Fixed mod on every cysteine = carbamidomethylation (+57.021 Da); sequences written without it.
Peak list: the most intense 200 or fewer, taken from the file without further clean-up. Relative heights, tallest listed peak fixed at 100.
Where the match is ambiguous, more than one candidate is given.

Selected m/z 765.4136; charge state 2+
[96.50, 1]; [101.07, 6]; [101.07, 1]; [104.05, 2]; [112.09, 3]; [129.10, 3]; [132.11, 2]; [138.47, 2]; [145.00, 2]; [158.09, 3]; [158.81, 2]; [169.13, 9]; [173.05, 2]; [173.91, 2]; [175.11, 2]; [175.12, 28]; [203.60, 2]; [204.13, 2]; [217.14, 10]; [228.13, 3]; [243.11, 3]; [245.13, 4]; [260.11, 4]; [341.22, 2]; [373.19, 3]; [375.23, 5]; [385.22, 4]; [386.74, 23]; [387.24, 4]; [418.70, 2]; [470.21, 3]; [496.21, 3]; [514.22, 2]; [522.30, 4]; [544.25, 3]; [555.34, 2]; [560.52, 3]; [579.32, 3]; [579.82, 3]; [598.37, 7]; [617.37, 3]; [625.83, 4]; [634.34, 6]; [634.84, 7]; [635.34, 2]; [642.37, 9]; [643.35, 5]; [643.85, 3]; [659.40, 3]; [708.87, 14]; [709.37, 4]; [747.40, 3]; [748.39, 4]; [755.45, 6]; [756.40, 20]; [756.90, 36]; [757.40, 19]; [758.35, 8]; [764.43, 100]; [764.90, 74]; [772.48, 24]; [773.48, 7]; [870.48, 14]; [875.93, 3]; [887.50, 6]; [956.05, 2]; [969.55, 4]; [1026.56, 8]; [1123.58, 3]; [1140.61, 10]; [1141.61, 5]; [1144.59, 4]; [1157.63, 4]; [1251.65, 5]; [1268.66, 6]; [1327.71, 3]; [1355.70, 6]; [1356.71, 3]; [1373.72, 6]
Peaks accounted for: y1 +R at 175.12 | y5 at 659.40 | y6 +I at 772.48 | y6^2 at 386.74 | y7 +D at 887.50 | y9^2 +GV at 522.30 | y10 +N at 1157.63 | y10^2 at 579.32 | y11^2 +Q at 643.35 | y12^2 +M at 708.87 | b2 +LM at 245.13 | b3 +Q at 373.19 | b5 +NG at 544.25 | b7 +VD at 758.35 | b12 at 1355.70 | y1-17 at 158.09 | y4-17 at 555.34 | y5-17 at 642.37 | y6-17 at 755.45 | y7-17 at 870.48 | y8-17 at 969.55 | y9-17 at 1026.56 | y10-17 at 1140.61 | y11-17 at 1268.66 | y11-18^2 at 634.34 | y11-17^2 at 634.84 | b4-17 at 470.21 | a2 at 217.14 | a12 at 1327.71 | precursor-17^2 at 756.90 | int(QN) at 243.11 | int(MQ) at 260.11 | Q immonium at 101.07 | M immonium at 104.05 | R-17 immonium at 112.09 | y6^2 13C at 387.24 | y10^2 13C at 579.82 | y11-17^2 13C at 635.34 | y11^2 13C at 643.85 | y12^2 13C at 709.37 | precursor-17^2 13C at 757.40 | y6 13C at 773.48 | y10-17 13C at 1141.61 | b12 13C at 1356.71
ID: LMQNGVDISQIRR, secure, 99%
Modifications: none; Formula: C63H112N22O20S; Calculated monoisotopic mass: 1528.8144 Da; Bond coverage: 9 of 12; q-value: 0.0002; Residues whose order the peaks leave open: S9-R12

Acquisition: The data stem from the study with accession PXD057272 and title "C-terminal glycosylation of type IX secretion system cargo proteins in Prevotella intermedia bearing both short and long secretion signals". Organism: Prevotella intermedia ATCC 25611 = DSM 20706. Enzyme used for proteolysis: trypsin. Instrument used: Orbitrap Fusion Lumos.